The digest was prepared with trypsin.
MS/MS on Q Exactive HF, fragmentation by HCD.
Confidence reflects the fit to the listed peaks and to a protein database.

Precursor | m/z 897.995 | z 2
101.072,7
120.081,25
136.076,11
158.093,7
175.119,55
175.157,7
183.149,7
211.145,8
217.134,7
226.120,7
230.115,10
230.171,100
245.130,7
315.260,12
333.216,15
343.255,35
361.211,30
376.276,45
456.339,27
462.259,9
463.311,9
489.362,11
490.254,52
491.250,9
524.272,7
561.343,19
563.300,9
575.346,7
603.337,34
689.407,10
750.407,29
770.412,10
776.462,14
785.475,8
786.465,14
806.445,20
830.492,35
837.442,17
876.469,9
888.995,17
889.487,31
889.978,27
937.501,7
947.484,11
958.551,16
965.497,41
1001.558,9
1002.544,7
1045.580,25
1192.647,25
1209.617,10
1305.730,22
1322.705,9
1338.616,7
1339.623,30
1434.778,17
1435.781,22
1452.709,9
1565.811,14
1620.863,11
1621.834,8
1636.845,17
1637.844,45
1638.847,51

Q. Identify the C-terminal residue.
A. It is arginine (R).

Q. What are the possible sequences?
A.
1. [+229.1629]-MELFSQPFIQAVR 0.99

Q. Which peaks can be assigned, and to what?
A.
ion	m/z
cleaved tag	230.171
y1+	175.119
b2+	490.254
b6+	965.497
y7+	830.492
b3+	603.337
parent-NH3++	889.487
b1+	361.211
b4+	750.407
imm(F)	120.081
y10+	1192.647
y9+	1045.580
y11+	1305.730
y12+ isotope	1435.781
parent-H2O++	888.995
b5+	837.442
y12+	1434.778
y8+	958.551
a1+	333.216
b12+	1620.863
b6-H2O+	947.484
b8+	1209.617
b9+	1322.705
a2+	462.259
a3+	575.346
a6+	937.501
imm(Q)	101.072
PF internal	245.130
QP internal	226.120
y1-NH3+	158.093
PF-CO internal	217.134

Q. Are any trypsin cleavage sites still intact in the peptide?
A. None were missed.